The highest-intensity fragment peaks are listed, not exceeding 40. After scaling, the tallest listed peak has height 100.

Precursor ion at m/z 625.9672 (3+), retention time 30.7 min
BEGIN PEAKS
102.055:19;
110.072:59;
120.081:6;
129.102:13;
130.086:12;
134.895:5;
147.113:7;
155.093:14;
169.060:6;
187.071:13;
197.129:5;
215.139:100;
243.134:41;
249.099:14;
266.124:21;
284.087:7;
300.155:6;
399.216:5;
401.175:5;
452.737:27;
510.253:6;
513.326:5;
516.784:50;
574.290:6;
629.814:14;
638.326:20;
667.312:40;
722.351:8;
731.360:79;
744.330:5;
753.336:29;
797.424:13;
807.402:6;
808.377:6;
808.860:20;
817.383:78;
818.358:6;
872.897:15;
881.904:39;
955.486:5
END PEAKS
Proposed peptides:
1. IEGDGEQDMEEIARRK: very strong, 99%
Formula: C75H126N24O30S; Matched intensity: 64%; Protein: Caldesmon 1 (Cald1, E9QA15); Residues: 238-253; Organism: Mus musculus; Observed mass: 1874.880 Da; Stretches of unproven order: G5-E6, Q7-D8, M9-R15
Fragment annotation: 102.055 [immonium E], 129.102 [y1-H2O+], 130.086 [y1-NH3+], 147.113 [y1+], 169.060 [internal EG-H2O], 187.071 [internal EG], 215.139 [a2+], 243.134 [b2+], 300.155 [b3+], 513.326 [y4-NH3+], 516.784 [y8++], 629.814 [y10-NH3++], 638.326 [y10++], 722.351 [y12-H2O++], 731.360 [y12++], 808.377 [y14-H2O++], 817.383 [y14++], 872.897 [y15-H2O++], 881.904 [y15++]

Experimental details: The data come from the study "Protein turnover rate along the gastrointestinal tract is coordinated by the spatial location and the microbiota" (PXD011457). Organism of origin: Mus musculus. The sample: treatment: germ-free. Digestion of the proteins employed trypsin. MS2 fragmentation method: HCD.